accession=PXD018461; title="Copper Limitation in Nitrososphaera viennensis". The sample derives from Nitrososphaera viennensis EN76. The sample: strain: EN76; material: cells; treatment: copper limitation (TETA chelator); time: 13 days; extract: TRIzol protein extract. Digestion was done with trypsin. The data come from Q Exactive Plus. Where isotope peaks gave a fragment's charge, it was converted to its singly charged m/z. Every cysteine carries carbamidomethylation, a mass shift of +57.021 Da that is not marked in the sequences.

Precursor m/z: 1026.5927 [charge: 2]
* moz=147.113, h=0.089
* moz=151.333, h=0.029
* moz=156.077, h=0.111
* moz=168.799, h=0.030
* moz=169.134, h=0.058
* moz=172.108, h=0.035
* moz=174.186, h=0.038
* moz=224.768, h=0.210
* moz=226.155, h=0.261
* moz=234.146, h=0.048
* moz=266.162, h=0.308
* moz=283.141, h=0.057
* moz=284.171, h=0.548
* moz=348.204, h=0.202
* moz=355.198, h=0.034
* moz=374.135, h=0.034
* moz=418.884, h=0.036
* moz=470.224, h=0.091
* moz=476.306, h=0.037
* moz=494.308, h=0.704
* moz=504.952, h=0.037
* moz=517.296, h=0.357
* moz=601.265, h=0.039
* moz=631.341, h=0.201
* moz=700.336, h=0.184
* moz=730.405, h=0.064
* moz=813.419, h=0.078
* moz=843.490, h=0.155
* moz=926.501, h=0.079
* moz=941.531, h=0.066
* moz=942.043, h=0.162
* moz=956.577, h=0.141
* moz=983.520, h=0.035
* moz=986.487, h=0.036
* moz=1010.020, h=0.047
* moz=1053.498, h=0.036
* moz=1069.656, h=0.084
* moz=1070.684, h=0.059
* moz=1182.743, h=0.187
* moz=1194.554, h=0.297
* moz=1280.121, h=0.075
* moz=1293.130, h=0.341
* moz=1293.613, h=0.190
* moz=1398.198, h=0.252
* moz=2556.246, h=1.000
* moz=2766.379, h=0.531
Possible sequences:
  GLPKEDMVLILLVNPSVSK, 99%
Mods: none
Error: +0.4 ppm
Bonds covered: 10 of 18
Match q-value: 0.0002
Source protein: Probable thymidylate kinase (tmk, A0A060HPK4)
Stretches of unproven order: G1-L2, P3-V8, P15-V17
Ions assigned: y1 at 147.113 | y2 at 234.146 | y5 at 517.296 | y6 at 631.341 | y7 at 730.405 | y8 at 843.490 | y17²⁺ at 941.531 | y9 at 956.577 | b9 at 983.520 | y10 at 1069.656 | y11 at 1182.743